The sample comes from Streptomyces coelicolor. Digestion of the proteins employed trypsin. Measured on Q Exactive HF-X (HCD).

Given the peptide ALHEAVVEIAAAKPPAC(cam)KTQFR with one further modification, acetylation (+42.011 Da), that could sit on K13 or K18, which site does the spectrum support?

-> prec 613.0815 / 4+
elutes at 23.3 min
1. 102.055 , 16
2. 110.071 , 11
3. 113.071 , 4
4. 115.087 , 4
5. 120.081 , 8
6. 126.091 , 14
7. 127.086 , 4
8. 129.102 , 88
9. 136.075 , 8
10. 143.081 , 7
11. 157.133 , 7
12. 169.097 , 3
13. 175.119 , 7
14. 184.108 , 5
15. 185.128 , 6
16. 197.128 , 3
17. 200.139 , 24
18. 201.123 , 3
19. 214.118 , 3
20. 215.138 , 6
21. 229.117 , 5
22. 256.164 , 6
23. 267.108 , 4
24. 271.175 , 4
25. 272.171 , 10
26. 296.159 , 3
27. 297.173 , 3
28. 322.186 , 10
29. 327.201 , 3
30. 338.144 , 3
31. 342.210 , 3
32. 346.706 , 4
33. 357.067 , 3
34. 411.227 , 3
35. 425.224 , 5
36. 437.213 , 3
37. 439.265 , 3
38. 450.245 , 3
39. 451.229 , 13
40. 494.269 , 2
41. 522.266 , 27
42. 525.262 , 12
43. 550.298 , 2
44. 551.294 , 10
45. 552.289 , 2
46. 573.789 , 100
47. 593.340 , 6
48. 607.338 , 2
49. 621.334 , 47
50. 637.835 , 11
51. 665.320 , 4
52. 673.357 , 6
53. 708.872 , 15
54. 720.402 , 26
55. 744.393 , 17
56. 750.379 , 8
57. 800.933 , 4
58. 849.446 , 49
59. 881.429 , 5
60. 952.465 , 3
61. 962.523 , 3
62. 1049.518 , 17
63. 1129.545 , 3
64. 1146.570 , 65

The location is K18: ALHEAVVEIAAAKPPAC(cam)K(ac)TQFR. Looking at y9++ at 573.789, y8+ at 1049.518 and y9+ at 1146.570, the match is with K18, not with K13.

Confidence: 99%
Fragment matches: 102.055 = imm(E) | 110.071 = imm(H) | 115.087 = internal-AA-CO | 120.081 = imm(F) | 126.091 = imm(K(ac)-NH3) | 143.081 = internal-AA | 157.133 = a2+ | 169.097 = internal-PA | 175.119 = y1+ | 185.128 = b2+ | 200.139 = internal-AK | 201.123 = internal-VE-CO | 214.118 = internal-AAA | 229.117 = internal-VE | 256.164 = internal-IAA | 267.108 = internal-HE | 271.175 = internal-AAK | 322.186 = b3+ | 327.201 = internal-IAAA | 338.144 = internal-HEA | 342.210 = internal-AAAK | 425.224 = b8++ | 437.213 = internal-HEAV | 450.245 = y3+ | 451.229 = b4+ | 494.269 = a5+ | 522.266 = b5+ | 525.262 = y8++ | 551.294 = y4+ | 573.789 = y9++ | 593.340 = a6+ | 621.334 = b6+ | 637.835 = y10++ | 673.357 = y11++ | 708.872 = y12++ | 720.402 = b7+ | 744.393 = y13++ | 800.933 = y14++ | 849.446 = b8+ | 881.429 = y6+ | 952.465 = y7+ | 962.523 = b9+ | 1049.518 = y8+ | 1129.545 = y9-NH3+ | 1146.570 = y9+